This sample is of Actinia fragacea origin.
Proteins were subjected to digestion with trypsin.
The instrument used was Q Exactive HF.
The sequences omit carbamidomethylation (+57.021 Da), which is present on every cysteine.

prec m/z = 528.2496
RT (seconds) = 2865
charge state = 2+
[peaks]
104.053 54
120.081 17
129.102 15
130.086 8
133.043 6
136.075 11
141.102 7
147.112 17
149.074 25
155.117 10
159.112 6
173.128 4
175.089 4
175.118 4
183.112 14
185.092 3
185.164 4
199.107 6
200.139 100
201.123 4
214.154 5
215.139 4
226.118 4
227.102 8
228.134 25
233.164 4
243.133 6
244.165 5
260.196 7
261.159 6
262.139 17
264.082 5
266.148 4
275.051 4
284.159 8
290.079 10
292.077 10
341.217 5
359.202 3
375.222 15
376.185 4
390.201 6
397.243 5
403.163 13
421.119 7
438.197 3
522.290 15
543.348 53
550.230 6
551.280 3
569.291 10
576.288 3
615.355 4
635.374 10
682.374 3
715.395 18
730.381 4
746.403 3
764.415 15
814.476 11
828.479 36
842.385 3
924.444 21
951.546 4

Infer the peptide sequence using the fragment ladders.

Given a precursor m/z of 528.2496 and a charge of 2+, the neutral mass equals 1054.485 Da.

y ladder, read from the C-terminal end, beginning with water plus a proton (19.018):
y1 147.112: +128.094 = K
y2 262.139: +115.027 = D
y3 375.222: +113.083 = L/I
y4 522.290: +147.068 = F
y5 635.374: +113.084 = L/I
y6 764.415: +129.041 = E
y7 924.444: +160.029 = C(+57.02)
Interval from the last y ion to the full peptide (MH+): 131.05 = M

b ladder from the N-terminus, baseline proton = 1.007:
b2 292.077: +291.070 = possibly C(+57.02) + M (order not shown)
b3 421.119: +129.042 = E

It matches MCELFLDK, which is 1054.483 Da by calculation. These steps cannot tell L from I.

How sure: 99%
Explained peaks: y1 at 147.112; y2 at 262.139; y3 at 375.222; y4 at 522.290; y5 at 635.374; y6 at 764.415; y7 at 924.444; b2 at 292.077; b3 at 421.119; y1-18 at 129.102; y1-17 at 130.086; y6-18 at 746.403; a2 at 264.082; FLD internal at 376.185; ELF internal at 390.201; CEL internal at 403.163; CELF internal at 550.230; imm M at 104.053; imm F at 120.081; imm C(cam) at 133.043